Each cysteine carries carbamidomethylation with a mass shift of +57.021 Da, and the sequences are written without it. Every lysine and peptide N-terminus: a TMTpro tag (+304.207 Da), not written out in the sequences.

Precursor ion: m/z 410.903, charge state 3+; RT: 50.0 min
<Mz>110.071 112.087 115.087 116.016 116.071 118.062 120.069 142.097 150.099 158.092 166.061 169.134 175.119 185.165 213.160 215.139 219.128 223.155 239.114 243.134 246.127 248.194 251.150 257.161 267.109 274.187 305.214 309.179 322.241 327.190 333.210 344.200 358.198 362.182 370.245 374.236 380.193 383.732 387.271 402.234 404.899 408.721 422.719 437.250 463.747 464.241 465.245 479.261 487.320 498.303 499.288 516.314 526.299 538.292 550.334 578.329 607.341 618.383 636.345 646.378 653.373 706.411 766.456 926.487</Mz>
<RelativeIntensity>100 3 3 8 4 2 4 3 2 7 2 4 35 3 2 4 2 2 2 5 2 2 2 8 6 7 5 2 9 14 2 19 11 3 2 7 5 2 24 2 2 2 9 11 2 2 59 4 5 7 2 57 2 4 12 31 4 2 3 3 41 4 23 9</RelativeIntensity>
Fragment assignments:
y1: 175.12
y2: 274.19
y3: 387.27
y4: 516.31
y5: 653.37
y5²⁺: 327.19
y6: 766.46
y6²⁺: 383.73
b1: 465.25
b2: 578.33
b3²⁺: 358.20
b4²⁺: 422.72
b5²⁺: 479.26
y1-NH3: 158.09
y2-NH3: 257.16
y3-NH3: 370.25
y4-H2O: 498.30
y4-NH3: 499.29
y5-NH3: 636.35
a1: 437.25
a2: 550.33
precursor-H2O³⁺: 404.90
int. LV-CO: 185.17
int. LV: 213.16
int. EL-CO: 215.14
int. LH-CO: 223.16
int. HE-CO: 239.11
int. EL: 243.13
int. LH: 251.15
int. HE: 267.11
int. LHE-H2O: 362.18
int. LHE: 380.19
immonium H: 110.07
immonium R-NH3: 112.09
whole tag: 305.21
Possible sequences: {"CLHELVR": "99%"}
Modifications: only the fixed ones | Elemental formula: C47[13C]7H92N14[15N]2O14S | Matched intensity: 81% | Cleavages seen: 6 of 6 | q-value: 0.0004 | Protein match: Chitobiosyldiphosphodolichol beta-mannosyltransferase (Alg1, Q921Q3) | Organism: Mus musculus

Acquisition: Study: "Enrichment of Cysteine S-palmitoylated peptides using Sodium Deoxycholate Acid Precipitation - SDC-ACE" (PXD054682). Organisms in this study: Acyrthosiphon pisum and Mus musculus. Enzyme: trypsin. Fragmentation type: HCD.